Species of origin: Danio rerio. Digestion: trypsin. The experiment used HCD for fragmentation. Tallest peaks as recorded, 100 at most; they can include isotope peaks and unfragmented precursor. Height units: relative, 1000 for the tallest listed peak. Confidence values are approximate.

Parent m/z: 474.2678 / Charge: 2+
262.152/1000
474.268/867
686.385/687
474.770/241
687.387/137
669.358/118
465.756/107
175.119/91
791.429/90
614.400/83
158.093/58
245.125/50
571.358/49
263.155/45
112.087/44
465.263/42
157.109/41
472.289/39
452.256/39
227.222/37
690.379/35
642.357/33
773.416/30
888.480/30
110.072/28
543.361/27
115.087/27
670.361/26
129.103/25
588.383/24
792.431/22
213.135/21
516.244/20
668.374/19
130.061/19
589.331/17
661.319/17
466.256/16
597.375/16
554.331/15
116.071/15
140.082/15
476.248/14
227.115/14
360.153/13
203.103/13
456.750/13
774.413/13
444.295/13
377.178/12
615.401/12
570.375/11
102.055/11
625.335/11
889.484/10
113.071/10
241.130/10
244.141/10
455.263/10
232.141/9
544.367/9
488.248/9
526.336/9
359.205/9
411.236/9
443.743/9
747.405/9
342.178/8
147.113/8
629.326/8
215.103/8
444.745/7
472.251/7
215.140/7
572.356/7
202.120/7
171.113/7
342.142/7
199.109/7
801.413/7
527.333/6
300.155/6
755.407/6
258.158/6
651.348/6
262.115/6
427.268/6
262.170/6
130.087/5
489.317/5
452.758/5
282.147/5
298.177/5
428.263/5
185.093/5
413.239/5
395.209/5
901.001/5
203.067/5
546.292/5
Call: RTTLVDSR (prob. 0.99)
Modifications: none; Monoisotopic mass: 946.5196 Da; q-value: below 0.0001; Protein's organism: Danio rerio; Precursor neutral mass: 946.521 Da
What each peak is: 175.12 [y1] | 262.15 [y2] | 377.18 [y3] | 476.25 [y4] | 589.33 [y5] | 690.38 [y6] | 791.43 [y7] | 258.16 [b2] | 359.21 [b3] | 472.29 [b4] | 571.36 [b5] | 686.39 [b6] | 773.42 [b7] | 157.11 [y1-H2O] | 158.09 [y1-NH3] | 244.14 [y2-H2O] | 245.13 [y2-NH3] | 360.15 [y3-NH3] | 241.13 [b2-NH3] | 342.18 [b3-NH3] | 455.26 [b4-NH3] | 554.33 [b5-NH3] | 668.37 [b6-H2O] | 669.36 [b6-NH3] | 755.41 [b7-H2O] | 444.30 [a4] | 543.36 [a5] | 465.26 [parent-H2O²⁺] | 465.76 [parent-NH3²⁺] | 474.27 [parent²⁺] | 185.09 [internal TT-H2O] | 203.07 [internal DS] | 203.10 [internal TT] | 215.10 [internal VD] | 215.14 [internal TL] | 112.09 [immonium R-NH3] | 263.16 [y2 isotope] | 466.26 [parent-NH3²⁺ isotope] | 474.77 [parent²⁺ isotope] | 544.37 [a5 isotope] | 572.36 [b5 isotope] | 670.36 [b6-NH3 isotope] | 687.39 [b6 isotope] | 774.41 [b7 isotope] | 792.43 [y7 isotope]